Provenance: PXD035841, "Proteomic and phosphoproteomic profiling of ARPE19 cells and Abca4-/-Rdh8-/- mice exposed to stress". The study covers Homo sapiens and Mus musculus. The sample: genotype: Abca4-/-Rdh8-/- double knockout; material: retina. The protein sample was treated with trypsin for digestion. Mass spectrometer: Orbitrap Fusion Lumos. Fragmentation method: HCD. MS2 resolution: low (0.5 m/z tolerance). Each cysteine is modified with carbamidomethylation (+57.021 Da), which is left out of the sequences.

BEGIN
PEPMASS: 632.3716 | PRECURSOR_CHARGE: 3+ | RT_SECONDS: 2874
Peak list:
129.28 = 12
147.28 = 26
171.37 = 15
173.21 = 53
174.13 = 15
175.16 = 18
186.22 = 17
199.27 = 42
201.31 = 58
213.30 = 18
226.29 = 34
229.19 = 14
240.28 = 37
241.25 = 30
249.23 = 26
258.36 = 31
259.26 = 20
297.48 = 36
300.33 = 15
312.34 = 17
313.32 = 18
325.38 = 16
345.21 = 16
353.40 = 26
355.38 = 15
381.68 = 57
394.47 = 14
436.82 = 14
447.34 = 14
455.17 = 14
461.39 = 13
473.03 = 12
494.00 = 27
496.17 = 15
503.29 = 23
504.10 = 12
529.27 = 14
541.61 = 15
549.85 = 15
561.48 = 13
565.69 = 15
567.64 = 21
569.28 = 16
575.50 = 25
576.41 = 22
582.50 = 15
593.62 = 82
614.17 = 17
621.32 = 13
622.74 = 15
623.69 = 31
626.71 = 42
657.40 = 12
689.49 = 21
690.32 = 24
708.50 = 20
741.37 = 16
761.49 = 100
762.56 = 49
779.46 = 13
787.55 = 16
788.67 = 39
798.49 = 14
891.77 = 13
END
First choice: SIVIRPLEPQPAPHLAR selected as M+1
Confidence: 0.85
Runners-up: SIVIRPLEPQ(deam)PAPHLAR - 0.05
The extra dalton could be deamidation or an isotope peak.
Mods: none
Formula: C86H144N26O22
Calculated monoisotopic mass: 1893.0949 Da
Intensity explained: 33%
Peak labels for the leading candidate:
* 175.16 = y1
* 593.62 = y5
* 761.49 = y7
* 494.00 = y9++
* 201.31 = b2
* 300.33 = b3
* 779.46 = b7
* 455.17 = b8++
* 567.64 = b10++
* 575.50 = y5-H2O
* 173.21 = a2
* 297.48 = y8+++ or y5++
* 762.56 = y7 M+1